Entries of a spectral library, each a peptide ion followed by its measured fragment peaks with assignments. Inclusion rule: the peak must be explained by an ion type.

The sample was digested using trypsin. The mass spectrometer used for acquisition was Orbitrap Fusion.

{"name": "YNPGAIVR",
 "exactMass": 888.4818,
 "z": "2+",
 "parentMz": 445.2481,
 "x": [136.075, 155.081, 175.119, 226.118, 250.118, 257.160, 261.087, 274.187, 278.113, 306.695, 339.202, 355.204, 358.139, 363.716, 387.271, 415.160, 436.734, 438.270, 458.308, 515.329, 595.356, 612.380, 726.423],
 "i": [48, 3, 6, 4, 7, 1, 16, 4, 21, 71, 3, 1, 1, 1, 5, 2, 4, 2, 8, 26, 3, 100, 3],
 "annotation": ["immonium Y", "int. PG", "y1", "int. PGA", "a2", "y2-NH3", "b2-NH3", "y2", "b2", "y6^2", "int. PGAI", "y7-NH3^2", "b3-NH3", "y7^2", "y3", "b4-NH3", "p-NH3^2", "int. PGAIV", "y4", "y5", "y6-NH3", "y6", "y7"]}
Est. probability: 99%